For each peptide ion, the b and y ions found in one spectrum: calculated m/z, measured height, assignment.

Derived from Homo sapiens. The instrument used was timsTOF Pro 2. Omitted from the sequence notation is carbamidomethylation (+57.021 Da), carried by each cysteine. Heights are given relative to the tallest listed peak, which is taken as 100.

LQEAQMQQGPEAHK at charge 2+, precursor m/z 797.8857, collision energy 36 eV
242.150 100 b2
355.209 26 y3
371.193 11 b3
442.230 35 b4
570.288 31 b5
581.304 56 y5
638.326 45 y6
701.329 41 b6
766.384 32 y7
829.387 45 b7
894.443 42 y8
957.446 45 b8
1025.483 42 y9

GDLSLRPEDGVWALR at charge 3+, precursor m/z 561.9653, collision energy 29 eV
273.163 44 y4++
286.140 23 b3
288.203 26 y2
359.240 24 y3
434.730 31 b8++
492.243 23 b9++
520.754 24 b10++
521.769 20 y9++
545.319 55 y4
570.288 28 b11++
599.820 38 y10++
642.357 23 b6
644.388 21 y5
656.362 31 y11++
663.328 11 b12++
699.878 100 y12++
701.409 34 y6
739.410 13 b7
756.420 28 y13++
816.436 18 y7
868.452 17 b8

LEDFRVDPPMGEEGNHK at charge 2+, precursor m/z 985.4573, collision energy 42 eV
284.172 84 y2
455.236 60 y4
770.343 100 y7
875.426 63 b7
1095.489 23 y10

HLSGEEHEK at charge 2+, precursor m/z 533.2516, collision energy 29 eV
251.150 61 b2
276.155 28 y2
338.182 32 b3
395.204 24 b4
413.214 72 y3
524.246 100 b5
542.257 28 y4
653.289 50 b6
671.299 22 y5
790.348 24 b7
815.353 52 y7
928.437 13 y8

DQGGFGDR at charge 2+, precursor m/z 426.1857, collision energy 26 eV
244.093 31 b2
290.146 29 y2
301.114 11 b3
347.167 47 y3
494.236 38 y4
551.257 47 y5
608.279 100 y6

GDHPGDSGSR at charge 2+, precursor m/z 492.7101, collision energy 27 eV
310.115 17 b3
319.172 17 y3
406.204 86 y4
578.253 49 y6
675.306 100 y7

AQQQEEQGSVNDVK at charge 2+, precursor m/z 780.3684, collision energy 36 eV
246.181 27 y2
328.162 59 b3
361.208 64 y3
456.220 17 b4
475.251 62 y4
574.320 18 y5
585.263 39 b5
661.352 48 y6
714.305 35 b6
718.373 100 y7
842.364 17 b7
846.432 28 y8
975.474 17 y9
986.417 29 b9
1104.517 21 y10
1232.575 17 y11

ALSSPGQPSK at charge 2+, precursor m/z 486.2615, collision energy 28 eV
234.145 35 y2
331.198 49 y3
513.267 25 b6
516.278 29 y5
613.330 100 y6
700.362 59 y7
787.394 54 y8

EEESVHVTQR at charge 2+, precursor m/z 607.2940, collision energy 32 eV
259.092 18 b2
303.178 35 y2
388.135 43 b3
404.225 51 y3
475.167 29 b4
503.294 100 y4
574.235 34 b5
640.353 40 y5
711.294 42 b6
739.421 37 y6
810.363 7 b7
826.453 21 y7
955.496 43 y8
1084.538 25 y9

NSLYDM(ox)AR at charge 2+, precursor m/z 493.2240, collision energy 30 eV
393.191 57 y3
508.218 100 y4
671.282 84 y5
784.366 89 y6
871.398 15 y7